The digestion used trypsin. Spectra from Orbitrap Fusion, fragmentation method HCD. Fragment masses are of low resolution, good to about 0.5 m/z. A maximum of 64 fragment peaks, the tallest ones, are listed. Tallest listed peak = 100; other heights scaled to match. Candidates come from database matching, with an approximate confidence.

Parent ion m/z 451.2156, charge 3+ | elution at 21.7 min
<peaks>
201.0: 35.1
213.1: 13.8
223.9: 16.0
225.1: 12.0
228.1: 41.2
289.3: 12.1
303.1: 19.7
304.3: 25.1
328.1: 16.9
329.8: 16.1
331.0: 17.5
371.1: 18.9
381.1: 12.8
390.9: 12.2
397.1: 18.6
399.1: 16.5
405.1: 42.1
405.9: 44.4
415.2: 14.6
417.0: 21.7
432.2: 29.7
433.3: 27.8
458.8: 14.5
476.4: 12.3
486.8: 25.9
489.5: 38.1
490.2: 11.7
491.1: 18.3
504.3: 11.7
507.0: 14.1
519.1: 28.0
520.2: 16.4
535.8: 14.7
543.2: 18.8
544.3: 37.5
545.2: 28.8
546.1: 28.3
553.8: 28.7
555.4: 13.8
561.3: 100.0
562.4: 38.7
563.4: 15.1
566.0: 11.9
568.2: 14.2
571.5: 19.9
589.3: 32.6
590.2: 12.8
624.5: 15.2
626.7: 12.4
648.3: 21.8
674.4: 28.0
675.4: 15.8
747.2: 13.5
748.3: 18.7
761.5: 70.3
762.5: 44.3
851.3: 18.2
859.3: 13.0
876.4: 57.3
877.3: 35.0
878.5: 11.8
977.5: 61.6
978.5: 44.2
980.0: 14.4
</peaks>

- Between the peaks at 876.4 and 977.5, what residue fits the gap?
  Measured gap 101.1 versus residue mass 101.0: a match to threonine (T).

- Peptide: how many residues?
  The peptide has 12 residues.

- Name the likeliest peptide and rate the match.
  SSAETDSIEERK, very strong

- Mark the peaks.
  228.1 (b3-H2O), 303.1 (y2), 381.1 (y6++), 415.2 (y3-NH3), 432.2 (y3), 476.4 (b5), 489.5 (y8++), 553.8 (y9++), 561.3 (y4), 562.4 (y4 13C), 589.3 (y10++), 674.4 (y5), 675.4 (y5 13C), 761.5 (y6), 762.5 (y6 13C), 876.4 (y7), 877.3 (y7 13C), 977.5 (y8), 978.5 (y8 13C)

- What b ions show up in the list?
  b5.

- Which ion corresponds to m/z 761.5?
  m/z 761.5 represents y6, namely the last 6 residues (SIEERK), charge 1+.